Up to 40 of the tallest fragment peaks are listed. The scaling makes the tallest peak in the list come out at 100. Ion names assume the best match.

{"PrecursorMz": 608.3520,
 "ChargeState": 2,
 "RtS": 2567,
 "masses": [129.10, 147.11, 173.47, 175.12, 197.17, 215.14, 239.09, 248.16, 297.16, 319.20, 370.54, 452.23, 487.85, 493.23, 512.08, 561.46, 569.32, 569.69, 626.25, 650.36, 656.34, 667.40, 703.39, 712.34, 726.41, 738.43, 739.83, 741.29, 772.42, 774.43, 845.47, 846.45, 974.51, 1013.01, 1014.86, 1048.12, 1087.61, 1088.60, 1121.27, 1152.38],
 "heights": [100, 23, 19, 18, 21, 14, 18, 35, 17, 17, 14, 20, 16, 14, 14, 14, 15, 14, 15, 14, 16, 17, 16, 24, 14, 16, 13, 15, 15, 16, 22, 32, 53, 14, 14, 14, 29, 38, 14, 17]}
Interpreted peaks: y1-H2O at 129.10, y1 at 147.11, y2 at 248.16, y7 at 703.39, y8 at 774.43, y9 at 845.47, y10 at 974.51, y11 at 1087.61
Proposed peptide: KLEAAAT[+27.9949]ALATK
Confidence: 0.85
Other contenders: none
Chemical formula: C53H94N14O18 | Monoisotopic mass: 1214.6871 Da | Cleavages seen: 7 of 11 | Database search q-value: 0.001 | Taxon: Mus musculus | Neutral mass: 1214.689 Da | Order taken from the database: A6-A10

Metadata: Derived from Mus musculus. Conditions of this sample: strain: CD-1 IGS. The proteins underwent trypsin digestion. Which instrument? Orbitrap Fusion.